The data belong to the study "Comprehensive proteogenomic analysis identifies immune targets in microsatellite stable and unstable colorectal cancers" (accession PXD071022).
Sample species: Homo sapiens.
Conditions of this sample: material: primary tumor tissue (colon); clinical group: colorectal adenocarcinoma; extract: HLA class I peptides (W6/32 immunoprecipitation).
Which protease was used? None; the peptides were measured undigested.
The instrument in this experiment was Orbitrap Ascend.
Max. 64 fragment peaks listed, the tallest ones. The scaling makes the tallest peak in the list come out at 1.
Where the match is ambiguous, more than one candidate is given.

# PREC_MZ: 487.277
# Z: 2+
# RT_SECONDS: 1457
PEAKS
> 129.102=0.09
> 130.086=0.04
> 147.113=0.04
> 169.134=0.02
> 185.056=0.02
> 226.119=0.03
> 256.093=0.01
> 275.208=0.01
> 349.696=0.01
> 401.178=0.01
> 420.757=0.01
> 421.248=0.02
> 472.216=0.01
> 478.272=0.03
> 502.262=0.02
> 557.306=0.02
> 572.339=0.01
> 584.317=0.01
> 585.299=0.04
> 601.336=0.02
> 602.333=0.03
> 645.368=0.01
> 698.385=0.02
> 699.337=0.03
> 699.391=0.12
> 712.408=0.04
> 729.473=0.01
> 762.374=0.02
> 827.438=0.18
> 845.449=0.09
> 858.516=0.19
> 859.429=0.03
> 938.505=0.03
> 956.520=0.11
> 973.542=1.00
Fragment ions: 147.113 -> y1 +K; 275.208 -> y2 +K; 729.473 -> y6; 858.516 -> y7 +E; 401.178 -> b3 +DER; 472.216 -> b4 +A; 585.299 -> b5 +I; 699.337 -> b6 +N; 827.438 -> b7 +K; 129.102 -> y1-18; 130.086 -> y1-17; 420.757 -> y7-18^2; 421.248 -> y7-17^2; 557.306 -> a5; 478.272 -> prec-18^2; 973.542 -> prec
Candidates: {"DERAINKK": "high, 99%"}
Modified residues: none | Calculated monoisotopic mass: 972.5352 Da | Matched intensity: 73% | Bond coverage: 7 of 7 | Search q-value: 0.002 | Order not shown by the fragments: none